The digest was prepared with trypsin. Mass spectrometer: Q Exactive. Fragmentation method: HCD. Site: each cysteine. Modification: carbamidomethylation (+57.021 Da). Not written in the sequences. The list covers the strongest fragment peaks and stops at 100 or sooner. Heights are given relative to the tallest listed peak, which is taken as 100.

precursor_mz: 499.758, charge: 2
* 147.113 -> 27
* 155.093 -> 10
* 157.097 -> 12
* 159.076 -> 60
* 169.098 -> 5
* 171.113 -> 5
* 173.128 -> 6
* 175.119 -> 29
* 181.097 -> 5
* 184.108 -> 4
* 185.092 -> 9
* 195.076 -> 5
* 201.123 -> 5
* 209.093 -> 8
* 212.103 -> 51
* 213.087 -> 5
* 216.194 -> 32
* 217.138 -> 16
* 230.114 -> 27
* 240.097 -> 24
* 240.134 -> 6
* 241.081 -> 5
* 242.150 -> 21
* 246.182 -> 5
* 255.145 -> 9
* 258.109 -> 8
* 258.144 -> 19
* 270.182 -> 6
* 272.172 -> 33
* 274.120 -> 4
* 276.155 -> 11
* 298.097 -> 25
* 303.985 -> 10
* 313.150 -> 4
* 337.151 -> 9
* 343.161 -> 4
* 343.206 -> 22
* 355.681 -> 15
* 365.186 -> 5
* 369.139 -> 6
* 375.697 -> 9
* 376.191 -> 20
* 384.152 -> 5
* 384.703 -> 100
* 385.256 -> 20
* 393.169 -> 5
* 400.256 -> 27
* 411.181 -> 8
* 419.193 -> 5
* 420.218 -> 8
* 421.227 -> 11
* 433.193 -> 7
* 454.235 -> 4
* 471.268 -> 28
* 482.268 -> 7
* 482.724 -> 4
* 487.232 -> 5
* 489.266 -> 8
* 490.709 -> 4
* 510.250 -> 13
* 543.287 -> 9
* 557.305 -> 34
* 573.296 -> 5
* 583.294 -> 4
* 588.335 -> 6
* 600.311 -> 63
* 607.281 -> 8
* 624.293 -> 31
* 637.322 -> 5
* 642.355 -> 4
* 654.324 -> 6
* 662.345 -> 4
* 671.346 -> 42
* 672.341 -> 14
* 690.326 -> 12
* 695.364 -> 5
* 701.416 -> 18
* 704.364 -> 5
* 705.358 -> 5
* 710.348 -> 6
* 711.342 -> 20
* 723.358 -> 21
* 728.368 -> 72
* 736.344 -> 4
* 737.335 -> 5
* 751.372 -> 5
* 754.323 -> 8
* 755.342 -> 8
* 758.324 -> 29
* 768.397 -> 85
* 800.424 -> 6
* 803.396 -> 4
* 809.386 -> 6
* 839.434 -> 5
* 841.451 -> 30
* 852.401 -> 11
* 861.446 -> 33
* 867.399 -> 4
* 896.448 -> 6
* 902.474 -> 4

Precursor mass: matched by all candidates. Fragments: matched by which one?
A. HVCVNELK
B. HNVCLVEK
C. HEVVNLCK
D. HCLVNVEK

D, sequence HCLVNVEK. Matched b and y ions by option: 3 for A, 6 for B, 3 for C and 12 for D.

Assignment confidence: 0.98
Annotated peaks: y1 (147.113), y2-H2O (258.144), y2 (276.155), b2 (298.097), b3-H2O (393.169), b3 (411.181), y4 (489.266), b4 (510.250), y5 (588.335), b5 (624.293), a6 (695.364), y6 (701.416), b6 (723.358), b7 (852.401), y7 (861.446)
Likely also present: GVIQEQAPR [z=2] - b2 (157.097), y1 (175.119), b3 (270.182), y2 (272.172), y3 (343.206), y4 (471.268), y5 (600.311), y6 (728.368), y7 (841.451)